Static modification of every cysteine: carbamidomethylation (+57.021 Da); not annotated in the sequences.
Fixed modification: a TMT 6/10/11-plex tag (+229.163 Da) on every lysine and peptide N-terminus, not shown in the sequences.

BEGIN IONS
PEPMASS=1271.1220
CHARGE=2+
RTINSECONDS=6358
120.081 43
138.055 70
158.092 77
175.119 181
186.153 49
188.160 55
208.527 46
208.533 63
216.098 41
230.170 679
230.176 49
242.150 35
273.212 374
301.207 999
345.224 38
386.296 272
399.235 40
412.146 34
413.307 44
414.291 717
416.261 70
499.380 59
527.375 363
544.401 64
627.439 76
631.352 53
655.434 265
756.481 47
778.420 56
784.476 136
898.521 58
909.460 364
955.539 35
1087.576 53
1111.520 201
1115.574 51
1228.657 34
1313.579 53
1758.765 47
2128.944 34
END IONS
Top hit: AILQENGCLSDSDMFSQAGLR
Assignment confidence: secure
Also possible: nothing close
PTMs: only the fixed ones
Chemical formula: C103[13C]4H174N29[15N]O37S2
Precursor error: +3.6 ppm
Matched intensity: 91%
Cleavages seen: 16 of 20
Taxon: Homo sapiens
Measured neutral mass: 2540.229 Da
Order not shown by the fragments: S10-D11, S12-D13, S16-Q17, G19-L20
Peaks accounted for: immonium F = 120.081; y1-NH3 = 158.092; y1 = 175.119; SQ internal = 216.098; cleaved tag = 230.170; LQ internal = 242.150; a1 = 273.212; b1 = 301.207; y3 = 345.224; a2 = 386.296; y4-NH3 = 399.235; b2 = 414.291; y4 = 416.261; a3 = 499.380; b3 = 527.375; a4 = 627.439; y6 = 631.352; b4 = 655.434; a5 = 756.481; y7 = 778.420; b5 = 784.476; b6 = 898.521; y8 = 909.460; b7 = 955.539; a8 = 1087.576; y10 = 1111.520; b8 = 1115.574; b9 = 1228.657; y12 = 1313.579

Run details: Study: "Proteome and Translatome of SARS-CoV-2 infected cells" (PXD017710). Species sampled: Homo sapiens. Sample conditions: run type: fraction series; material: cells; fraction: 4. Proteolytic enzyme: trypsin. Tandem mass spectra were obtained on Q Exactive HF by means of HCD fragmentation.